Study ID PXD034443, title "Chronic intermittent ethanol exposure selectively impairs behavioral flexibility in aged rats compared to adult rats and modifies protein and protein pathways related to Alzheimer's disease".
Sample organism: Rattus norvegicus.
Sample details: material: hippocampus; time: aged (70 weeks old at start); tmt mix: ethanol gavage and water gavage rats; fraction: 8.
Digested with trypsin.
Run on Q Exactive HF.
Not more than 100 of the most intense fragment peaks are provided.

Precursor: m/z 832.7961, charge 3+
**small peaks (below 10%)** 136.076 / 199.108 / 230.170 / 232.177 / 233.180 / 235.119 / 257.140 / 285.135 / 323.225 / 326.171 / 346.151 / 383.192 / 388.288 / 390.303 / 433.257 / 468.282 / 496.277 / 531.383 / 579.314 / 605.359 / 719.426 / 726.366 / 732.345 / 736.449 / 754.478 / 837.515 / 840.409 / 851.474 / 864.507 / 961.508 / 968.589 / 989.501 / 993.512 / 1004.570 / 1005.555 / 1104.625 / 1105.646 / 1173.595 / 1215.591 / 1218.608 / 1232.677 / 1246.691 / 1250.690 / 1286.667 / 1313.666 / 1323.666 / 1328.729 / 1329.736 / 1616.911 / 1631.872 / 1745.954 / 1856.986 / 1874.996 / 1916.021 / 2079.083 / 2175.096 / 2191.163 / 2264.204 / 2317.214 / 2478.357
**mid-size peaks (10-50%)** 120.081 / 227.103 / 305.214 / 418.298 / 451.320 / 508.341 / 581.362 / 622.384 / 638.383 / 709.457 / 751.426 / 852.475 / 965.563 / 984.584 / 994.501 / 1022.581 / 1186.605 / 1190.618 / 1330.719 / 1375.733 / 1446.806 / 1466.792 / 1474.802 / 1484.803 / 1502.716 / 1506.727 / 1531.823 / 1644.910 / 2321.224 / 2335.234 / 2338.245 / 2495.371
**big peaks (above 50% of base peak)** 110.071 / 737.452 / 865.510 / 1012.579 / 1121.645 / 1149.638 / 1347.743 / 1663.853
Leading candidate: [+304.2071]-LYGVQFHPEVGLTENGK[+304.2071]
Estimated probability: 99%
Alternatives: none found
Calculated mass: 2495.3670 Da
Matched intensity: 73%
Species: Rattus norvegicus
Neutral mass: 2495.366 Da
Order not fixed by the main ion series: none
Explained peaks:
110.071	imm(H)
120.081	imm(F)
136.076	imm(Y)
199.108	PE-CO internal
227.103	PE internal
235.119	HP internal
257.140	FH-CO internal
285.135	FH internal
305.214	tag ion
326.171	PEV internal
383.192	PEVG internal
390.303	a1
418.298	b1
451.320	y1
496.277	PEVGL internal
508.341	y2
581.362	b2
605.359	y3-NH3
622.384	y3
638.383	b3
709.457	a4
737.452	b4
751.426	y4
837.515	a5
852.475	y5
865.510	b5
965.563	y6
984.584	a6
1004.570	y7-H2O
1005.555	y7-NH3
1012.579	b6
1022.581	y7
1104.625	y8-NH3
1121.645	y8
1149.638	b7
1232.677	y9-H2O
1246.691	b8
1250.690	y9
1329.736	y10-H2O
1330.719	y10-NH3
1347.743	y10
1375.733	b9
1446.806	a10
1466.792	y11-H2O
1474.802	b10
1484.803	y11
1531.823	b11
1616.911	a12
1631.872	y12
1644.910	b12
1745.954	b13
1856.986	b14-H2O
1874.996	b14
1916.021	y15
2079.083	y16